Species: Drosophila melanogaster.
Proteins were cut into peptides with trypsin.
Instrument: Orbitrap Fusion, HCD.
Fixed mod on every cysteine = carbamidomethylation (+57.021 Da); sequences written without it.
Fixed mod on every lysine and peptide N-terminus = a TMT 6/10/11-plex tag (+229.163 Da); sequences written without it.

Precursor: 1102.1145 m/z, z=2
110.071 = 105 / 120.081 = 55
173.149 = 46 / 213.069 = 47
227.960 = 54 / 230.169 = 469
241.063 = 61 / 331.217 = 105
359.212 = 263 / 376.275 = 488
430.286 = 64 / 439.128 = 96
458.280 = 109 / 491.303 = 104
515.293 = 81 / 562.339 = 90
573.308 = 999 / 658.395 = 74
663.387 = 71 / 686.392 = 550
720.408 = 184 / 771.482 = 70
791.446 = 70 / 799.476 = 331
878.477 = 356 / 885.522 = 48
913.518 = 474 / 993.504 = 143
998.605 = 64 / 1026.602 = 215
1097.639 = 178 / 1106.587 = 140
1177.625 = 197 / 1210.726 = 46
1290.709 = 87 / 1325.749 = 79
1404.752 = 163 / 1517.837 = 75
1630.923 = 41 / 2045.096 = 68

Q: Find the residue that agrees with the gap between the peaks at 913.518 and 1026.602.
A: The peaks are 113.084 apart, matching leucine or isoleucine (L/I) with residue mass 113.084.

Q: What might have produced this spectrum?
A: EVDLINIALDSAGTADK, 99%

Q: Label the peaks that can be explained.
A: y_1 at 376.275; y_2 at 491.303; y_3 at 562.339; y_4 at 663.387; y_5 at 720.408; y_6 at 791.446; y_7 at 878.477; y_8 at 993.504; y_9 at 1106.587; y_10 at 1177.625; y_11 at 1290.709; y_12 at 1404.752; y_13 at 1517.837; y_14 at 1630.923; b_1 at 359.212; b_2 at 458.280; b_3 at 573.308; b_4 at 686.392; b_5 at 799.476; b_6 at 913.518; b_7 at 1026.602; b_8 at 1097.639; b_9 at 1210.726; b_10 at 1325.749; a_1 at 331.217; a_2 at 430.286; a_4 at 658.395; a_5 at 771.482; a_6 at 885.522; a_7 at 998.605; intact tag at 230.169

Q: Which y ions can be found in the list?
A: y1, y2, y3, y4, y5, y6, y7, y8, y9, y10, y11, y12, y13 and y14.

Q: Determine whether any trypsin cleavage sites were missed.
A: Zero.

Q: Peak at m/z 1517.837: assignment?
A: m/z 1517.837 is labelled y_13, which refers to the last 13 residues (INIALDSAGTADK), charge 1+.